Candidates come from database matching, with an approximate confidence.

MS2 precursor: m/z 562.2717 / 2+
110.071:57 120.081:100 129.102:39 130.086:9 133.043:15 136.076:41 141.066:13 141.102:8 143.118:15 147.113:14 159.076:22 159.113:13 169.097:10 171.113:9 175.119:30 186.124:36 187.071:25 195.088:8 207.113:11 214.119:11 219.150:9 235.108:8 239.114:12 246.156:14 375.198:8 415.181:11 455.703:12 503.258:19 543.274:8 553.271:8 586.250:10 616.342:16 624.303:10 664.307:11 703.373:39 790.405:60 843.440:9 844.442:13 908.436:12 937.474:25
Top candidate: GEFSSLQEAR, secure, 99%
Chemical formula: C47H74N14O18
Theoretical neutral mass: 1122.5306 Da
Precursor error: -1.5 ppm
Matched intensity: 48%
Cleavages seen: 8 of 9
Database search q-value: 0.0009
Order taken from the database: G1-E2
Interpreted peaks:
110.071 57 none
120.081 100 immonium F
129.102 39 none
130.086 9 none
133.043 15 none
136.076 41 none
141.066 13 none
141.102 8 none
143.118 15 none
147.113 14 none
159.076 22 a2
159.113 13 none
169.097 10 none
171.113 9 none
175.119 30 y1
186.124 36 none
187.071 25 b2
195.088 8 none
207.113 11 int(FS-CO)
214.119 11 none
219.150 9 none
235.108 8 int(FS)
239.114 12 none
246.156 14 y2
375.198 8 y3
415.181 11 none
455.703 12 none
503.258 19 y4
543.274 8 none
553.271 8 parent-H2O²⁺
586.250 10 none
616.342 16 y5
624.303 10 none
664.307 11 none
703.373 39 y6
790.405 60 y7
843.440 9 none
844.442 13 none
908.436 12 none
937.474 25 y8

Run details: The digest was prepared with trypsin. Instrument = Orbitrap Exploris 480; fragmentation = HCD.